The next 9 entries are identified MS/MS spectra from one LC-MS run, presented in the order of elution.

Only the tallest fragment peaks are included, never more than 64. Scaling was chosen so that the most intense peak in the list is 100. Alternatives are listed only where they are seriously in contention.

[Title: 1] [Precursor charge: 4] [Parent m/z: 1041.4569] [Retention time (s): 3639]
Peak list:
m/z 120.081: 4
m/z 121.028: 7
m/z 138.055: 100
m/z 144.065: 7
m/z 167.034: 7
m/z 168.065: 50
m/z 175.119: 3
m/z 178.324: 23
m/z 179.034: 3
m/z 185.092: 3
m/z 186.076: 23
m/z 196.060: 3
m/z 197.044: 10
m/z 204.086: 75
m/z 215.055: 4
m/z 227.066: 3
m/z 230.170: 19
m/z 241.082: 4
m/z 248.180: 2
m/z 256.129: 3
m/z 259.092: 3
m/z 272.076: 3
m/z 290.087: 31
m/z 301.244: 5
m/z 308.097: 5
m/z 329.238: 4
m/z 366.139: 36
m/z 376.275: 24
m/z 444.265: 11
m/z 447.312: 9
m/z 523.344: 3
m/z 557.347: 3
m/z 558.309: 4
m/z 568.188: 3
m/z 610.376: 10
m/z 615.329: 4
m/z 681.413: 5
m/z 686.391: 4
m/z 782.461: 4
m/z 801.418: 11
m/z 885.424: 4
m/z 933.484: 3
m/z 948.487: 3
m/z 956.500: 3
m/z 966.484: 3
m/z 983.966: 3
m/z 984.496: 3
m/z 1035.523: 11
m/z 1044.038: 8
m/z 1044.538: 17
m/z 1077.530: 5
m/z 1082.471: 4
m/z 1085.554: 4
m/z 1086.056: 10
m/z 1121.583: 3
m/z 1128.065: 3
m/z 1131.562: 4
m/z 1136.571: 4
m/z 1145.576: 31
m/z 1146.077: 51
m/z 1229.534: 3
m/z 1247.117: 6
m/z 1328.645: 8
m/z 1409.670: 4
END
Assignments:
y1+ +K[+229.1629] 376.275
y2+ +A 447.312
y3+ +Y 610.376
y4+ +A 681.413
y5+ +T 782.461
b1+ +[+229.1629]-V 329.238
b2+ +D 444.265
b3+ +L 557.347
b4+ +E 686.391
b5+ +D 801.418
b6+ +F 948.487
b7+ +E 1077.530
y8-H2O+ 1121.583
a1+ 301.244
oxonium HexNAc fragment 138.055
oxonium HexNAc fragment 144.065
oxonium HexNAc-2H2O 168.065
oxonium HexNAc-H2O 186.076
oxonium HexNAc 204.086
oxonium NeuGc-H2O 290.087
oxonium NeuGc 308.097
oxonium HexHexNAc 366.139
Y0++ 1044.038
Y1++ 1145.576
Y2++ 1247.117
imm F 120.081
intact tag 230.170
Y0++ isotope 1044.538
Y1++ isotope 1146.077
Peptide call: [+229.1629]-VDLEDFEN[+2074.7094]NTAYAK[+229.1629] with an M+1 precursor, probability 90%
Explained intensity: 77% | Bond coverage: 12 of 13 | Observed mass: 4161.798 Da (M+1 peak) | Order not fixed by the main ion series: none

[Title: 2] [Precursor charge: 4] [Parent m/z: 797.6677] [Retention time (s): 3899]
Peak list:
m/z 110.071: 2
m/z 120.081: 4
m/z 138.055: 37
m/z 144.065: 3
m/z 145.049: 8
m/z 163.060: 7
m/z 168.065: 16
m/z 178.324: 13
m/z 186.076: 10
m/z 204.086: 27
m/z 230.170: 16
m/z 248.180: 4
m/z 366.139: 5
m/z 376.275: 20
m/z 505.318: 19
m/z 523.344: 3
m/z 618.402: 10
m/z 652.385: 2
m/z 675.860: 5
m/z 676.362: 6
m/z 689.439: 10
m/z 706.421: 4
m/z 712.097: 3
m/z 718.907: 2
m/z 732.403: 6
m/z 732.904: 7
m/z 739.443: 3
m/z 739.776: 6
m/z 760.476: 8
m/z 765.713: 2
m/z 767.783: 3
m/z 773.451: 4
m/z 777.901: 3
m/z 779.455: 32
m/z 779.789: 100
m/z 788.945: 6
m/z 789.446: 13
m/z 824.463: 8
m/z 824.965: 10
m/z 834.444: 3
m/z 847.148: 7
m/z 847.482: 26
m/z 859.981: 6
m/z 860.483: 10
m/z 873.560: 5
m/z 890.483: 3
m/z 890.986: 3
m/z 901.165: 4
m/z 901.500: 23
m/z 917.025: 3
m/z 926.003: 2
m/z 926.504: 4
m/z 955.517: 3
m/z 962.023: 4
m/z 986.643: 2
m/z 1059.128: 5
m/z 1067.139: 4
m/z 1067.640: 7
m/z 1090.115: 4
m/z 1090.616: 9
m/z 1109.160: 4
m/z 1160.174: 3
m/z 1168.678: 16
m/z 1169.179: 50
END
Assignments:
y1+ +K[+229.1629] 376.275
y2+ +E 505.318
y3+ +L 618.402
y4+ +A 689.439
y5+ +A 760.476
y6+ +L 873.560
y7+ +I 986.643
oxonium HexNAc fragment 138.055
oxonium HexNAc fragment 144.065
oxonium HexNAc-2H2O 168.065
oxonium HexNAc-H2O 186.076
oxonium HexNAc 204.086
oxonium HexHexNAc 366.139
Y1+++ 779.455
Y2+++ 847.148
Y3+++ 901.165
Y0++ 1067.139
Y1++ 1168.678
intact tag 230.170
Y0++ isotope 1067.640
Peptide call: [+229.1629]-N[+1054.3700]STK[+229.1629]EEILAALEK[+229.1629], probability 90%
Explained intensity: 39% | Bond coverage: 7 of 12 | Observed mass: 3186.642 Da | Order not fixed by the main ion series: N1-E6

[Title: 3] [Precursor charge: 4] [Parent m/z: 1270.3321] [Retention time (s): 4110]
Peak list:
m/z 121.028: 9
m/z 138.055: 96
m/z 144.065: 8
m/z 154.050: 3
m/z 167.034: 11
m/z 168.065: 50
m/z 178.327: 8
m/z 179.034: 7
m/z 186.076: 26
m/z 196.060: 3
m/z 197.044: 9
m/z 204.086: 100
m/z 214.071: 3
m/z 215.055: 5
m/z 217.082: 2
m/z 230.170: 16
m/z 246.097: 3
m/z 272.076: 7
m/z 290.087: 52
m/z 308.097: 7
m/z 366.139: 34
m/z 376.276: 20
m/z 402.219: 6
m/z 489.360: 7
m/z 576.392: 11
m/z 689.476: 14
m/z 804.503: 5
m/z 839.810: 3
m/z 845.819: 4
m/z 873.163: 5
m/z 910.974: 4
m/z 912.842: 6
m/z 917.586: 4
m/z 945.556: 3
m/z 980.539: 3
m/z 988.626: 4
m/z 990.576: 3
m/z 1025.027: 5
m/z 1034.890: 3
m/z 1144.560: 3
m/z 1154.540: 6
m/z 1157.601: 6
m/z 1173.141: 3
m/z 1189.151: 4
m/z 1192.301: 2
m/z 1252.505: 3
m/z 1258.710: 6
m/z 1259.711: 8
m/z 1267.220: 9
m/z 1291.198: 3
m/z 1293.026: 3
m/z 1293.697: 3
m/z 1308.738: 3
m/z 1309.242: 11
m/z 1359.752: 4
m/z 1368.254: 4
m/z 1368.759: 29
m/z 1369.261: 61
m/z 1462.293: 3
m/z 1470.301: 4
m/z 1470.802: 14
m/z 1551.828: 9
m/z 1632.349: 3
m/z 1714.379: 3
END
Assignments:
y1+ +K[+229.1629] 376.276
y2+ +L 489.360
y3+ +S 576.392
y4+ +L 689.476
y5+ +D 804.503
y6+ +L 917.586
y7+ +A 988.626
b2+ +[+229.1629]-GD 402.219
oxonium HexNAc fragment 138.055
oxonium HexNAc fragment 144.065
oxonium HexNAc-2H2O 168.065
oxonium HexNAc-H2O 186.076
oxonium HexNAc 204.086
oxonium NeuGc-H2O 290.087
oxonium NeuGc 308.097
oxonium HexHexNAc 366.139
Y1+++ 912.842
Y2+++ 980.539
Y0++ 1267.220
Y1++ 1368.759
Y2++ 1470.301
Y4++ 1632.349
intact tag 230.170
Y1++ isotope 1369.261
Y2++ isotope 1470.802
Peptide call: [+229.1629]-GDEK[+229.1629]EN[+2543.8526]ITAEALDLSLK[+229.1629] with an M+1 precursor, probability 90%
Explained intensity: 76% | Bond coverage: 8 of 16 | Observed mass: 5077.299 Da (M+1 peak) | Order not fixed by the main ion series: G1-D2, E3-E10

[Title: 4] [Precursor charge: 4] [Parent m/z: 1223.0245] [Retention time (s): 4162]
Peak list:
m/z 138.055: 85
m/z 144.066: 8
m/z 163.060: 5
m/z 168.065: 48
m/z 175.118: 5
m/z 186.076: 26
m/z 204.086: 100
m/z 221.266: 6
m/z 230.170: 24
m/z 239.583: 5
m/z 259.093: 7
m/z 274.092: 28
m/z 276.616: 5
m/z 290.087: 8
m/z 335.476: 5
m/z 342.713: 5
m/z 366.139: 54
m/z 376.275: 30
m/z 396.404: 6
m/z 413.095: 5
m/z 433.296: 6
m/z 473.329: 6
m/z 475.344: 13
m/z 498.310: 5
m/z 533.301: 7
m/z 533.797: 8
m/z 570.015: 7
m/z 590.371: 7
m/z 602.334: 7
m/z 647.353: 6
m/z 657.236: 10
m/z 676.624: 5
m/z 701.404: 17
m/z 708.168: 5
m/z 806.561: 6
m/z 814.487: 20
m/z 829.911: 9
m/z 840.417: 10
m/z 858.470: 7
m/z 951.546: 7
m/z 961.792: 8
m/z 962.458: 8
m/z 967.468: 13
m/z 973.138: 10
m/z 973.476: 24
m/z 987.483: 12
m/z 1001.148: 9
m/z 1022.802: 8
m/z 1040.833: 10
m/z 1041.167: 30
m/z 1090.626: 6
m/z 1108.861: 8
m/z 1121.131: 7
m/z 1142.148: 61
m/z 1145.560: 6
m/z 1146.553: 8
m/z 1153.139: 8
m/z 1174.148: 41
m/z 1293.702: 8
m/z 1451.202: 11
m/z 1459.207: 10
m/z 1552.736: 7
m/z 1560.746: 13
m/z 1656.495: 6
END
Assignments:
y1+ +K[+229.1629] 376.275
y2+ +V 475.344
y3+ +D 590.371
y5+ +TC[+45.9877] 840.417
y6+ +F 987.483
y8+ +GT 1145.560
b4+ 602.334
b5+ +V 701.404
b6+ +I 814.487
b7+ +H 951.546
b8++ +N 533.301
b10+ +LD 1293.702
b10++ 647.353
b13++ +YSD 829.911
oxonium HexNAc fragment 138.055
oxonium HexNAc fragment 144.066
oxonium HexNAc-2H2O 168.065
oxonium HexNAc-H2O 186.076
oxonium HexNAc 204.086
oxonium HexHexNAc 366.139
Y0+++ 973.138
Y1+++ 1040.833
Y0++ 1459.207
Y1++ 1560.746
intact tag 230.170
Y0+++ isotope 973.476
Y1+++ isotope 1041.167
Peptide call: [+229.1629]-DGSIVIHNLDYSDNGTFTC[+45.9877]DVK[+229.1629], glycosylated (about 1972 Da of glycan, composition uncertain), probability 90%
Observed mass: 4888.069 Da

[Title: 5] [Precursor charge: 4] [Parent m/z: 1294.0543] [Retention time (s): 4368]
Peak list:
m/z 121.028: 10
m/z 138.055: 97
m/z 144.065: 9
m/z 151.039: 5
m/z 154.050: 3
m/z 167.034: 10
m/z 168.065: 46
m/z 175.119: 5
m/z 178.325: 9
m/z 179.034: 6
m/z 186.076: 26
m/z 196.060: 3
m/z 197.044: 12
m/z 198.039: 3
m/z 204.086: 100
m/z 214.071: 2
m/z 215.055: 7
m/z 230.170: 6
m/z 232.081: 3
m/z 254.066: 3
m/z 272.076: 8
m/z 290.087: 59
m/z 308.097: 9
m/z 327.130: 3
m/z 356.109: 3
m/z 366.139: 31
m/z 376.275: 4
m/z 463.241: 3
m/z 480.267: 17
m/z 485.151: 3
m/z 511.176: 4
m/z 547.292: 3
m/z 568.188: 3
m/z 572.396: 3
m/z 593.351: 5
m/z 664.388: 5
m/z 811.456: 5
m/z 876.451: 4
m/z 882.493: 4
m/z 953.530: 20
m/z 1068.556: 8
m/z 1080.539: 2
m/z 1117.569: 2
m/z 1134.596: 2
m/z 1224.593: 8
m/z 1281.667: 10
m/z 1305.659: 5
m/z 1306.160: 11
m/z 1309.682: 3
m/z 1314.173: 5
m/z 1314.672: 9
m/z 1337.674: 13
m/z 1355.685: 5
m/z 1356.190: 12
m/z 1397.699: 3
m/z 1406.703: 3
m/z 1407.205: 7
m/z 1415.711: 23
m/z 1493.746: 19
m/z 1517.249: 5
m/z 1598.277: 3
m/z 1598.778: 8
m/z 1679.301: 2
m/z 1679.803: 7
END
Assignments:
y1+ +R 175.119
y4+ +PAH 480.267
y5+ +L 593.351
y6+ +A 664.388
y7+ +F 811.456
y8+ +A 882.493
y9+ +A 953.530
y10+ +D 1068.556
y12+ +NV 1281.667
y14+ +PD 1493.746
b9+ 1134.596
y4-NH3+ 463.241
b9-NH3+ 1117.569
oxonium HexNAc fragment 138.055
oxonium HexNAc fragment 144.065
oxonium HexNAc-2H2O 168.065
oxonium HexNAc-H2O 186.076
oxonium HexNAc 204.086
oxonium NeuGc-H2O 290.087
oxonium NeuGc 308.097
oxonium HexHexNAc 366.139
Y0+++ 876.451
Y0++ 1314.173
Y1++ 1415.711
Y2++ 1517.249
Y3++ 1598.277
Y4++ 1679.301
internal-PDN 327.130
intact tag 230.170
Y0++ isotope 1314.672
Y3++ isotope 1598.778
Y4++ isotope 1679.803
Peptide call: [+229.1629]-N[+2543.8526]ISEGFSGIPDNVDAAFALPAHR with an M+2 precursor, probability 90%
Explained intensity: 76% | Bond coverage: 10 of 22 | Observed mass: 5172.188 Da (M+2 peak) | Order not fixed by the main ion series: N1-I9, P10-D11, N12-V13, P20-H22

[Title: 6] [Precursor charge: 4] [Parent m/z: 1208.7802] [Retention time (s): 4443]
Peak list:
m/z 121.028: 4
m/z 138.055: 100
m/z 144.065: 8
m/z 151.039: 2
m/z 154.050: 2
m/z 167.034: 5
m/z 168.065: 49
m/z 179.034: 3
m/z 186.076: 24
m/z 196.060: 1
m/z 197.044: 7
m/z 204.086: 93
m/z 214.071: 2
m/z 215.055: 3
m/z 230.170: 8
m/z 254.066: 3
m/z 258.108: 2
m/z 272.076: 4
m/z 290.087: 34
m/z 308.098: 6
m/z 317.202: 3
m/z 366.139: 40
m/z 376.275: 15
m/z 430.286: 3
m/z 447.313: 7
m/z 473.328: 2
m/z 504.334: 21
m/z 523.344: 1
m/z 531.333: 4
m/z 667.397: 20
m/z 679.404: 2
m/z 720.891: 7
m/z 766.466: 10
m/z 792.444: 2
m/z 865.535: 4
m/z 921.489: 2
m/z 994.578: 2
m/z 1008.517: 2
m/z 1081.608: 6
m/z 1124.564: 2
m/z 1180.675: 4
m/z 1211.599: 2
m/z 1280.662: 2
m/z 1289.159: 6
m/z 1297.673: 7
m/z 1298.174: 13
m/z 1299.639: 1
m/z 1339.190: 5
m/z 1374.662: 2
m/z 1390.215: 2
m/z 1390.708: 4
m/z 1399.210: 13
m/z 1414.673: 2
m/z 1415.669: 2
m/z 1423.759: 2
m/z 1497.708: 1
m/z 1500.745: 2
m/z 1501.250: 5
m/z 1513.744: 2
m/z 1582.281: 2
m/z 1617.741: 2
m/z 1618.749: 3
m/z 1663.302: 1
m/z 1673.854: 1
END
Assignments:
y1+ +K[+229.1629] 376.275
y2+ +A 447.313
y3+ +G 504.334
y4+ +Y 667.397
y5+ +V 766.466
y6+ +V 865.535
y7+ +E 994.578
y8+ +S 1081.608
y9+ +V 1180.675
y11+ +QD 1423.759
y13+ +SY 1673.854
b1+ +[+229.1629]-S 317.202
b2+ +L 430.286
b3+ +T 531.333
b5+ +FN 792.444
b6+ +E 921.489
b7+ +S 1008.517
b9+ +YQ 1299.639
b10+ +D 1414.673
b11+ +V 1513.744
oxonium HexNAc fragment 138.055
oxonium HexNAc fragment 144.065
oxonium HexNAc-2H2O 168.065
oxonium HexNAc-H2O 186.076
oxonium HexNAc 204.086
oxonium NeuGc-H2O 290.087
oxonium NeuGc 308.098
oxonium HexHexNAc 366.139
Y0++ 1297.673
Y1++ 1399.210
Y2++ 1500.745
intact tag 230.170
Y0++ isotope 1298.174
b10+ isotope 1415.669
Y2++ isotope 1501.250
Peptide call: [+229.1629]-SLTFN[+2236.7623]ESYQDVSEVVYGAK[+229.1629] with an M+1 precursor, probability 90%
Explained intensity: 86% | Bond coverage: 17 of 18 | Observed mass: 4831.092 Da (M+1 peak) | Order not fixed by the main ion series: F4-N5

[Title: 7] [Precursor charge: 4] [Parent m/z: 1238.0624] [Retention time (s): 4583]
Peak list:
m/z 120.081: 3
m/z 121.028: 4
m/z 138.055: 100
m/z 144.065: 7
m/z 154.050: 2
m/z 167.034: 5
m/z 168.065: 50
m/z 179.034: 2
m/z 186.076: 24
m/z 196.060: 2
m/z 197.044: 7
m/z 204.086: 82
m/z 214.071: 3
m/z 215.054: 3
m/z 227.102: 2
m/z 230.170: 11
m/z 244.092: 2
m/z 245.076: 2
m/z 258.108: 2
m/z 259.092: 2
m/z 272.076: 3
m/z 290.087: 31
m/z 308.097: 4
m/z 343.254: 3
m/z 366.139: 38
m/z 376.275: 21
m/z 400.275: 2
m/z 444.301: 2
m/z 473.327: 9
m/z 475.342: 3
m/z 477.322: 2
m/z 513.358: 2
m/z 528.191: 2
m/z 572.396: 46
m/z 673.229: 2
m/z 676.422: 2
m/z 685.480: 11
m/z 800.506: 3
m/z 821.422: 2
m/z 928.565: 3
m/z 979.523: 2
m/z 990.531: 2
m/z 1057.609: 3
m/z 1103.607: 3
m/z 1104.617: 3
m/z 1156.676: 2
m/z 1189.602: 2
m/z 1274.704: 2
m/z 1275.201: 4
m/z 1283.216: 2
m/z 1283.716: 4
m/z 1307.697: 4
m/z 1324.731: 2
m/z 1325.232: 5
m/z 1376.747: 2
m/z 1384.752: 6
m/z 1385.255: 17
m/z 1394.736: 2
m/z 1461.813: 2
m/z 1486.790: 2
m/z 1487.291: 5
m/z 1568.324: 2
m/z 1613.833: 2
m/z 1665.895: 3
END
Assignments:
y1+ +K[+229.1629] 376.275
y2+ +V 475.342
y3+ +P 572.396
y4+ +I 685.480
y5+ +D 800.506
y6+ +Q 928.565
y7+ +E 1057.609
y8+ +V 1156.676
y11+ +SFA 1461.813
y13+ +GF 1665.895
b1+ +[+229.1629]-L 343.254
b2+ +T 444.301
b8+ 1104.617
oxonium HexNAc fragment 138.055
oxonium HexNAc fragment 144.065
oxonium HexNAc-2H2O 168.065
oxonium HexNAc-H2O 186.076
oxonium HexNAc 204.086
oxonium HexHexNAc 366.139
oxonium Hex2HexNAc 528.191
Y0++ 1283.216
Y1++ 1384.752
internal-QD 244.092
internal-EQ 258.108
imm F 120.081
intact tag 230.170
Y0++ isotope 1283.716
Y1++ isotope 1385.255
Peptide call: [+229.1629]-LTNQTLGFSFAVEQDIPVK[+229.1629] with an N-glycan of about 2384 Da, composition not settled, probability 90%
Observed mass: 4948.220 Da

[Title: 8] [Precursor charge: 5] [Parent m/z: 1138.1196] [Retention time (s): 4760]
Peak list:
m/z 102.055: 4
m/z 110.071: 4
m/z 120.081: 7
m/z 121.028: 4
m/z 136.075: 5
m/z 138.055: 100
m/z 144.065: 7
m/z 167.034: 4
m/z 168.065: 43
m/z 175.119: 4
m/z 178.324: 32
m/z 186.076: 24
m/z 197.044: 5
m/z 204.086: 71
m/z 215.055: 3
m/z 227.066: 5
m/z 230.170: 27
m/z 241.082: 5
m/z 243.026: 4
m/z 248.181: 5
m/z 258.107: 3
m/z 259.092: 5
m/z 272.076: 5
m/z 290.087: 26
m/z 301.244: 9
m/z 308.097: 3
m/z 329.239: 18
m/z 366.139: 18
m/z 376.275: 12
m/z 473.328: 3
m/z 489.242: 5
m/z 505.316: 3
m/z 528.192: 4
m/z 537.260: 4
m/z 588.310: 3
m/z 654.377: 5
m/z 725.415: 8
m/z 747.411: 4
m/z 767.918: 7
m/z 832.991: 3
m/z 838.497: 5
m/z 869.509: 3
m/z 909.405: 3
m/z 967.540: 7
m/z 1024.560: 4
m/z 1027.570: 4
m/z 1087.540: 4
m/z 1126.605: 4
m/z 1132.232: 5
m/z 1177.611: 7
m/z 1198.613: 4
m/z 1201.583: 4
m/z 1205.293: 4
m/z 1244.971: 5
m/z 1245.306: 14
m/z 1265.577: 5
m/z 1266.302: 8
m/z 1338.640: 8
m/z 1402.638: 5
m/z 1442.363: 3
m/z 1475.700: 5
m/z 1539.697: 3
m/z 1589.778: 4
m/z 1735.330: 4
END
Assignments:
y1+ +R 175.119
y8+ 909.405
y11+ +NEI 1265.577
y12+ +H 1402.638
y13+ +H 1539.697
b1+ +[+229.1629]-V 329.239
b4+ +PNN 654.377
b5+ +A 725.415
b6+ +L 838.497
b7+ +E 967.540
b8+ +G 1024.560
y5-CH4SO+ 489.242
y6-CH4SO+ 588.310
y10-CH4SO+ 1087.540
y11-CH4SO+ 1201.583
y12-CH4SO+ 1338.640
y13-CH4SO+ 1475.700
a1+ 301.244
oxonium HexNAc fragment 138.055
oxonium HexNAc fragment 144.065
oxonium HexNAc-2H2O 168.065
oxonium HexNAc-H2O 186.076
oxonium HexNAc 204.086
oxonium NeuGc-H2O 290.087
oxonium NeuGc 308.097
oxonium HexHexNAc 366.139
oxonium Hex2HexNAc 528.192
Y0+++ 1198.613
Y1+++ 1266.302
internal-QE 258.107
imm E 102.055
imm H 110.071
imm Y 136.075
intact tag 230.170
Peptide call: [+229.1629]-VPNNALEGLEN[+2091.7248]LTALYLHHNEIQEVGSSM[+15.9949]R with an M+1 precursor, probability 90%
Explained intensity: 72% | Bond coverage: 11 of 29 | Observed mass: 5685.562 Da (M+1 peak) | Order not fixed by the main ion series: P2-N4, L9-L17, N20-I22, Q23-M29

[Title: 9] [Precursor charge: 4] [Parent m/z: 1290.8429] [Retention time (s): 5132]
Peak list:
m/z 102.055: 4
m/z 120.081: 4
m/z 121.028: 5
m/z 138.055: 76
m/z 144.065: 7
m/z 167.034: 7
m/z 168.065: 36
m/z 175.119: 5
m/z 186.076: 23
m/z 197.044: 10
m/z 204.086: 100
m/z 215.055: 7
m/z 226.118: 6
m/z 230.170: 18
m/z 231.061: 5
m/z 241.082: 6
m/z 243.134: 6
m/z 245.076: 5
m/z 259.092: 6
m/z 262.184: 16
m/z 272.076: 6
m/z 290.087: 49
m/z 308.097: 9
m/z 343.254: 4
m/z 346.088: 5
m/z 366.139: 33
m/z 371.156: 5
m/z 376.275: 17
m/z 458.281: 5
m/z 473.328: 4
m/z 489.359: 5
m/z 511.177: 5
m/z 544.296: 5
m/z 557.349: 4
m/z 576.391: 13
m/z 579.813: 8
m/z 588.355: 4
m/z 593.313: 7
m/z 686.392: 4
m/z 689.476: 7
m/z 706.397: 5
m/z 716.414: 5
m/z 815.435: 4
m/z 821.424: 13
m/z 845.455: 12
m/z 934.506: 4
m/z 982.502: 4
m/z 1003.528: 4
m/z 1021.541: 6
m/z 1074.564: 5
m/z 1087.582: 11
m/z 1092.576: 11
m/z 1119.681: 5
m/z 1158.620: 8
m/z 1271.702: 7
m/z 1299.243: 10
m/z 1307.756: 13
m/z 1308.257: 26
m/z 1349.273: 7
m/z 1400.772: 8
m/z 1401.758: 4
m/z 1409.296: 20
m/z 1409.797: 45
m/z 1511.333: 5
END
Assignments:
y1+ +K[+229.1629] 376.275
y2+ +L 489.359
y3+ +S 576.391
y4+ +L 689.476
b1+ +[+229.1629]-I 343.254
b4+ +SAS 588.355
b6+ +GA 716.414
b7+ +E 845.455
b9+ +LE 1087.582
b10+ +A 1158.620
b11+ +L 1271.702
a3+ 473.328
oxonium HexNAc fragment 138.055
oxonium HexNAc fragment 144.065
oxonium HexNAc-2H2O 168.065
oxonium HexNAc-H2O 186.076
oxonium HexNAc 204.086
oxonium NeuGc-H2O 290.087
oxonium NeuGc 308.097
oxonium HexHexNAc 366.139
Y0++ 1307.756
Y1++ 1409.296
internal-EL 243.134
imm E 102.055
intact tag 230.170
Y0++ isotope 1308.257
Y1++ isotope 1409.797
Peptide call: [+229.1629]-ISASGAELEALEAQVLN[+2543.8526]LSLK[+229.1629] with an M+2 precursor, probability 90%
Explained intensity: 71% | Bond coverage: 11 of 20 | Observed mass: 5159.342 Da (M+2 peak) | Order not fixed by the main ion series: S2-S4, G5-A6, L8-E9, E12-N17

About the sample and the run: The sample derives from Mus musculus. The sample: strain: C57BL/6J; material: quadriceps muscle; extract: TiO2 phosphopeptide enrichment (acetyl-lysine flow-through); sex: female; mixed groups: young, aged, aged + Corylin, pooled reference. Cleaved with trypsin. What were the spectra measured on? Orbitrap Fusion Lumos.